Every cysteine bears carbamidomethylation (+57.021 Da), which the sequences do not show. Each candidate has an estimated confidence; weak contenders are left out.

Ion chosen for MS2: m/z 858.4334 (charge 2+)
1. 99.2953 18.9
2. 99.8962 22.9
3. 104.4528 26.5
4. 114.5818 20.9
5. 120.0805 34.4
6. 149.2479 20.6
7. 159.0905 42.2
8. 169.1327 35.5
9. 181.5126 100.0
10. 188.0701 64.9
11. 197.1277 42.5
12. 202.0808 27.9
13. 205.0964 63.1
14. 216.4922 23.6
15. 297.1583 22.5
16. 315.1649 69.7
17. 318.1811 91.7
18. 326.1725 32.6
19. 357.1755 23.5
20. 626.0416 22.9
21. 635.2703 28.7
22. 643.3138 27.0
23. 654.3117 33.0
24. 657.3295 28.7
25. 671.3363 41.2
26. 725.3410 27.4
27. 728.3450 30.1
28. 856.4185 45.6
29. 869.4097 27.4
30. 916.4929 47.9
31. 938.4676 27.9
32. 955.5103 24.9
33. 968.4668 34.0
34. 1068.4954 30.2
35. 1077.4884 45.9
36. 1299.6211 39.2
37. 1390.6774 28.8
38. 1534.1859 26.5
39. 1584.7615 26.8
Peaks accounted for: 205.10: y1 +W, 318.18: y2 +L, 202.08: b2 +NS, 315.16: b3 +I, 671.34: b6 +ENI, 856.42: b8 +AN, 1299.62: b12, 1584.76: y14-NH3, 297.16: b3-H2O, 654.31: b6-NH3, 725.34: b7-NH3, 1068.50: b10-H2O, 357.18: internal IEN, 159.09: Imm-W
Peptide call: NSIENIANETVNVLW
P(correct): 99%
Modified residues: none
Elemental formula: C75H118N20O26
Monoisotopic mass: 1714.8526 Da
Explained intensity: 41%
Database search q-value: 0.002
Protein: HEAT repeat-containing protein 3 (HEATR3, Q7Z4Q2)
Protein's organism: Homo sapiens
Peptide ends: one end was not made by the enzyme
Order taken from the database: N1-S2, E4-I6, A7-N8, E9-N12

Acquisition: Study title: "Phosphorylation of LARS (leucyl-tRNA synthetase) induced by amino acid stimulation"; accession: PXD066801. The biological source of the sample is Homo sapiens. Conditions of this sample: strain: HEK293T; material: cells; genotype: overexpression of FLAG-tagged LARS; extract: anti-FLAG affinity purification, in-gel digest of LARS band. The proteins underwent trypsin digestion. Instrument: Orbitrap Eclipse.